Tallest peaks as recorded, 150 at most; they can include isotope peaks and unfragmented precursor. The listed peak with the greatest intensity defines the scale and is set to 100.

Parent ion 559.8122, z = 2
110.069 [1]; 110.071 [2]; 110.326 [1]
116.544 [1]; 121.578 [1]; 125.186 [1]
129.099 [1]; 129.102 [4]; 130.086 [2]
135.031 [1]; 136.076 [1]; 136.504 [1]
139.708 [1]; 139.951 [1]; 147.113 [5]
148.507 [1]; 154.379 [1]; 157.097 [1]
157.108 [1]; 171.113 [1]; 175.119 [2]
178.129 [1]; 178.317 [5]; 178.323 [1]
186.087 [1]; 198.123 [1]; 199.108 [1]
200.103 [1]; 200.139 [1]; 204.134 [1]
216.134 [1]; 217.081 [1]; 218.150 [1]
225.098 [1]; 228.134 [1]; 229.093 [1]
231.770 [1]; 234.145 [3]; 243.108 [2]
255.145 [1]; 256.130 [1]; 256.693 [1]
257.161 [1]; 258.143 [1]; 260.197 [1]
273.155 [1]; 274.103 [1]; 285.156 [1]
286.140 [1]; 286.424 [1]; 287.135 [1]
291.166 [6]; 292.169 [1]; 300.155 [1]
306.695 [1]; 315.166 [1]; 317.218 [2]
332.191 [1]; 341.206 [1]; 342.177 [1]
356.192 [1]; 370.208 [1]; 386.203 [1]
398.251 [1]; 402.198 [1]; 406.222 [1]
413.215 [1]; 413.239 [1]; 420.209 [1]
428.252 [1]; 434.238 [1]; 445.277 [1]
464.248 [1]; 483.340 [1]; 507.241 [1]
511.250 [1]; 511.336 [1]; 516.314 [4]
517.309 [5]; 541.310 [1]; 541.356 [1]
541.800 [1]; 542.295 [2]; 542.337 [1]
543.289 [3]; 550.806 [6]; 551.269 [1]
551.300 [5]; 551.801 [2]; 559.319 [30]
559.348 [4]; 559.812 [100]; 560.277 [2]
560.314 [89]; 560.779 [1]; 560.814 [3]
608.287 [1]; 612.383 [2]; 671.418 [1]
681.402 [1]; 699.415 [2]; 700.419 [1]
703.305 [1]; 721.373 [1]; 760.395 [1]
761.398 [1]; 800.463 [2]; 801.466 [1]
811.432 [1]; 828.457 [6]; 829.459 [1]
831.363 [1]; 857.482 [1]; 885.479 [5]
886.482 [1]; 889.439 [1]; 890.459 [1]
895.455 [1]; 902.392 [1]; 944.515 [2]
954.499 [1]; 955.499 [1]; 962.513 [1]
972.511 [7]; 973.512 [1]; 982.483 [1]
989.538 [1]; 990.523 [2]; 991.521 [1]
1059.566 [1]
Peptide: RIQLTSEGSK
Probability correct: 0.99
Other possibilities: nothing close
Elemental formula: C46H83N15O17 | Precursor error: +0.6 ppm | Intensity explained: 74% | Backbone bonds with an ion: 8 of 9 | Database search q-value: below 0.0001 | Order not shown by the fragments: I2-Q3
Peak annotations:
y1: 147.11
y2: 234.15
y3: 291.17
y4: 420.21
y5: 507.24
y6: 608.29
y7: 721.37
y9: 962.51
b3: 398.25
b4: 511.34
b5: 612.38
b5^2: 306.70
b6: 699.42
b7: 828.46
b8: 885.48
b9: 972.51
y1-18: 129.10
y1-17: 130.09
y2-18: 216.13
y3-18: 273.16
y4-18: 402.20
b6-18: 681.40
b6-18^2: 341.21
b7-17: 811.43
b7-17^2: 406.22
b8-18^2: 434.24
b9-18: 954.50
a4: 483.34
a6: 671.42
a7: 800.46
a8: 857.48
a9: 944.52
parent-18^2: 550.81
parent-17^2: 551.30
parent^2: 559.81
internal SE: 217.08
internal SEG: 274.10
y3 isotope: 292.17
parent-17^2 isotope: 551.80
parent^2 isotope: 560.31
parent^2 2nd isotope: 560.81
b6 isotope: 700.42
a7 isotope: 801.47
b7 isotope: 829.46
b8 isotope: 886.48
b9-18 isotope: 955.50
b9 isotope: 973.51

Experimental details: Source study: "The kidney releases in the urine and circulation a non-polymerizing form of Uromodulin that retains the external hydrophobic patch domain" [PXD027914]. Sample conditions: organism: Homo sapiens; method: Orbitrap Fusion Lumos, trypsin digest, EThcD. The peptides come from proteins digested with trypsin. Ion dissociation was performed by HCD.